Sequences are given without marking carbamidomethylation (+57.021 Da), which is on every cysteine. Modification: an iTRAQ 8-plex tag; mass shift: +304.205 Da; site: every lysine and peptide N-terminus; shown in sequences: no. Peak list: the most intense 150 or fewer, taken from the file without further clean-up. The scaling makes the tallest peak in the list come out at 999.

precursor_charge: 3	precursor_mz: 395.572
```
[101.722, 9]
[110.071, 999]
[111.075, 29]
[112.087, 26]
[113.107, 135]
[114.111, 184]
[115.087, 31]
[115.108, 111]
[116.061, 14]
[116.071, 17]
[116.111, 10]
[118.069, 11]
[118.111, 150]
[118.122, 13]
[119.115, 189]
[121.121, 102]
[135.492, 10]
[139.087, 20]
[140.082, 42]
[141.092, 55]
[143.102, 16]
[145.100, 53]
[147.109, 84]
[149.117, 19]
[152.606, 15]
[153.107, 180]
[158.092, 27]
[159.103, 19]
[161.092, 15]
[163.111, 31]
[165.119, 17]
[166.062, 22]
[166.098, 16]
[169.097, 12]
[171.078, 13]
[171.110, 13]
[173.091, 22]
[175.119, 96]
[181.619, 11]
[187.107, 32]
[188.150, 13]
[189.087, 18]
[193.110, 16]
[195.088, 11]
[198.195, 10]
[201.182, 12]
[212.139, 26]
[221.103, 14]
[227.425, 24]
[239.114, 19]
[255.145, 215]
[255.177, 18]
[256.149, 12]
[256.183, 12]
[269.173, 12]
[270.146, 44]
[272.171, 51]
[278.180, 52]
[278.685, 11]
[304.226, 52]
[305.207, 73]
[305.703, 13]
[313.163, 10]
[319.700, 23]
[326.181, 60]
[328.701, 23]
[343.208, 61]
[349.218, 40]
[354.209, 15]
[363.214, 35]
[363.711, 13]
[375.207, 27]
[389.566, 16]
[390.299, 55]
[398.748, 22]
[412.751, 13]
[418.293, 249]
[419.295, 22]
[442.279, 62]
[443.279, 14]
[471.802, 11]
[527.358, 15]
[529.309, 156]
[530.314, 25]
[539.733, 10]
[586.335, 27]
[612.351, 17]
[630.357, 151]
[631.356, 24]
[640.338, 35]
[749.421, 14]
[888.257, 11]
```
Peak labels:
y1 175.12
y2 272.17
y3 343.21
y4 442.28
y5 529.31
y6 630.36
b1 418.29
b2++ 278.18
b3++ 328.70
y1-NH3 158.09
y2-NH3 255.15
y3-NH3 326.18
y6-H2O 612.35
y7-H2O++ 375.21
b2-H2O++ 269.17
b3-H2O++ 319.70
b4-H2O++ 363.21
b5-H2O++ 412.75
a1 390.30
a2 527.36
precursor-H2O+++ 389.57
internal TS-CO 161.09
internal AP 169.10
internal TS-H2O 171.08
internal SV 187.11
internal TS 189.09
internal HT-H2O 221.10
internal HT 239.11
imm H 110.07
imm R-NH3 112.09
reporter ion 113.11
reporter ion 114.11
reporter ion 115.11
reporter ion 116.11
reporter ion 118.11
reporter ion 118.12
reporter ion 119.12
reporter ion 121.12
imm H 13C 111.08
y2-NH3 13C 256.15
b2++ 13C 278.69
b1 13C 419.30
y4 13C 443.28
y5 13C 530.31
y6 13C 631.36
Rank 1: IHTSVAPR (prob. 0.99)
PTMs: only the fixed ones | Theoretical neutral mass: 1183.6980 Da | Explained intensity: 74% | Backbone bonds with an ion: 7 of 7 | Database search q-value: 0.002 | Measured neutral mass: 1183.694 Da

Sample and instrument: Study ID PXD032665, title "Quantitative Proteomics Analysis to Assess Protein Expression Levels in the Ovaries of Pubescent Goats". Material from Capra hircus was analysed. The sample: strain: Anhui white goat; material: ovary; itraq mix: prepubertal and pubertal ovaries. Enzyme: trypsin. MS used: Q Exactive HF.